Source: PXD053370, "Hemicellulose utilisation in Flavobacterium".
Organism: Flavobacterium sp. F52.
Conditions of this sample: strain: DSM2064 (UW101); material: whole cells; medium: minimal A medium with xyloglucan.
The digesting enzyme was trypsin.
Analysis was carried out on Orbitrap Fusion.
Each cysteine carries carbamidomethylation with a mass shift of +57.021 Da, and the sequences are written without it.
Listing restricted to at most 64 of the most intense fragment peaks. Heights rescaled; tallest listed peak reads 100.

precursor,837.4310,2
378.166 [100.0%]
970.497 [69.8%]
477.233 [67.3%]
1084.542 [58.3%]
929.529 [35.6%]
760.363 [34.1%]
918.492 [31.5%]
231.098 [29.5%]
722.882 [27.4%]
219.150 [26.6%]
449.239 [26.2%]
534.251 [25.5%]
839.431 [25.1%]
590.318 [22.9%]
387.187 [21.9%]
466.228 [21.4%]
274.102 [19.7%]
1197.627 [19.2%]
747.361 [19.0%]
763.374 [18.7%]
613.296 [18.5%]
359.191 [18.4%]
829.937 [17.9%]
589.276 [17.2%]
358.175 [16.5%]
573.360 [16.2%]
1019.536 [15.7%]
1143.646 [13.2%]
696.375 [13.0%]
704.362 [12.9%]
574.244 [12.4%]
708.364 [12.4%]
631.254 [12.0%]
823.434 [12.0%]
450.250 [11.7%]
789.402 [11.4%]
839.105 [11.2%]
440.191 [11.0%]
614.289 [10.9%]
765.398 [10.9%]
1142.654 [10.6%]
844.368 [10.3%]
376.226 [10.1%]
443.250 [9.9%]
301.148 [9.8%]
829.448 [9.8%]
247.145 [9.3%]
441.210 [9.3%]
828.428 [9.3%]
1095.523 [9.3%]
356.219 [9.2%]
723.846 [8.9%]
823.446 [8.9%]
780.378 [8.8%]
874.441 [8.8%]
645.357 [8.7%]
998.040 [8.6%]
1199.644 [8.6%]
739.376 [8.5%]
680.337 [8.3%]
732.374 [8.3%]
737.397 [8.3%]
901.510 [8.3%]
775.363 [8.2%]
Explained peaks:
  231.098 b2
  378.166 b3
  449.239 a4
  466.228 y4
  477.233 b4
  590.318 b5
  613.296 y5
  704.362 b6
  760.363 y6
  828.428 precursor-H2O 2+
  970.497 y8
  1084.542 y9
  1197.627 y10
Potential peptides: {"TEFVINPIFFGFDK": "99%"}
Theoretical neutral mass: 1672.8501 Da; Precursor mass error: -1.6 ppm; Share of listed intensity explained: 41%; Precursor neutral mass: 1672.847 Da; Stretches of unproven order: T1-E2, P7-I8, G11-K14